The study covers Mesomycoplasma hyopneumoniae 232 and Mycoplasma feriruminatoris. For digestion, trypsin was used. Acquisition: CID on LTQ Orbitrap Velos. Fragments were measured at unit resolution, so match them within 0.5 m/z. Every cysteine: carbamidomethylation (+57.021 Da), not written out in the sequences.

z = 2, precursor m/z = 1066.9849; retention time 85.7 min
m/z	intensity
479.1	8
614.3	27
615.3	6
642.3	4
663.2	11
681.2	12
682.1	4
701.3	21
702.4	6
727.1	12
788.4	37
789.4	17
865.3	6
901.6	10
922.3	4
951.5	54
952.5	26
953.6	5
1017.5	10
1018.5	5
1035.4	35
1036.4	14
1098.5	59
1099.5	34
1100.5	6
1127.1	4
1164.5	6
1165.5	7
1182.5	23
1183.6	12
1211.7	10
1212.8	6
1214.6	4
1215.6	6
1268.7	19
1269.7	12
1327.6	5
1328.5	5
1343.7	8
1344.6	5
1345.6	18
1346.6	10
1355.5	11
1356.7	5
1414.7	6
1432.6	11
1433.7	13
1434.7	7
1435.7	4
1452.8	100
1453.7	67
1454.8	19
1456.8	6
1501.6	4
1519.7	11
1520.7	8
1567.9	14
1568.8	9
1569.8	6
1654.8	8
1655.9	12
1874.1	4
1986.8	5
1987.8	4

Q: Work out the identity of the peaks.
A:
y13: 1452.8
y13 M+1: 1453.7
y9: 1098.5
y8: 951.5
y7: 788.4
b10: 1035.4
y9 M+1: 1099.5
y5: 614.3
y8 M+1: 952.5
b11: 1182.5
y6: 701.3
y11: 1268.7
b12: 1345.6
y7 M+1: 789.4
b10 M+1: 1036.4
y14: 1567.9
y11 M+1: 1269.7
b11 M+1: 1183.6
y13++: 727.1
b6: 681.2
y12: 1355.5
b14: 1519.7
b13: 1432.6
b6-H2O: 663.2
y16++: 901.6
y10: 1211.7
b10-H2O: 1017.5
b12 M+1: 1346.6
y14 M+1: 1568.8
y15: 1654.8
b4: 479.1
b14 M+1: 1520.7
b11-H2O: 1164.5
y10 M+1: 1212.8
y6 M+1: 702.4
b13-H2O: 1414.7
y5 M+1: 615.3
b8: 865.3
b18: 1986.8
b12-NH3: 1328.5
y12 M+1: 1356.7
b12-H2O: 1327.6
b10-H2O M+1: 1018.5
b18 M+1: 1987.8
b9: 922.3
b6 M+1: 682.1
b14-H2O: 1501.6

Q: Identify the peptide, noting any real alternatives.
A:
#1 SDEFSDPSGLFYSSPEQLK (prob. 99%)

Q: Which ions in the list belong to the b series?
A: b4, b6, b8, b9, b10, b11, b12, b13, b14 and b18.

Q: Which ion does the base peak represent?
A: Identity of m/z 1452.8: y13 - the last 13 residues (PSGLFYSSPEQLK), charge 1+.